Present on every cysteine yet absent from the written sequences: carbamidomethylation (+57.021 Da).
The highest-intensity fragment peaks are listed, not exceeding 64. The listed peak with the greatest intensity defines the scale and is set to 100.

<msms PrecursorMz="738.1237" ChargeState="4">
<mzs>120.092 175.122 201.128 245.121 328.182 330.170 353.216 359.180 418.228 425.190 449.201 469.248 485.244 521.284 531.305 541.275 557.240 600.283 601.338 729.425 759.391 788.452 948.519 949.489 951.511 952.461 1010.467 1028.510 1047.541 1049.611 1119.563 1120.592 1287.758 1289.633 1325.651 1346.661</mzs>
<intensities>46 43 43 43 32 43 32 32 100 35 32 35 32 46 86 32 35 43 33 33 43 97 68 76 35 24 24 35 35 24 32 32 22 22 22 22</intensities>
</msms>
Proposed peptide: ISGNLDSPEGGFDAIMQVAVCGSLIGWR
Conf.: 60%
Other contenders: something unlisted 40%
Ion assignments: 175.12 -> y1, 418.23 -> y3, 531.31 -> y4, 788.45 -> y7, 1047.54 -> y9, 1289.63 -> y24++, 1346.66 -> y25++, 201.13 -> b2, 952.46 -> b10-H2O, 1010.47 -> b11-NH3, 359.18 -> int. MQV

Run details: Sample source (organism): Homo sapiens. Protein digestion was performed with trypsin. Spectra from TripleTOF 5600.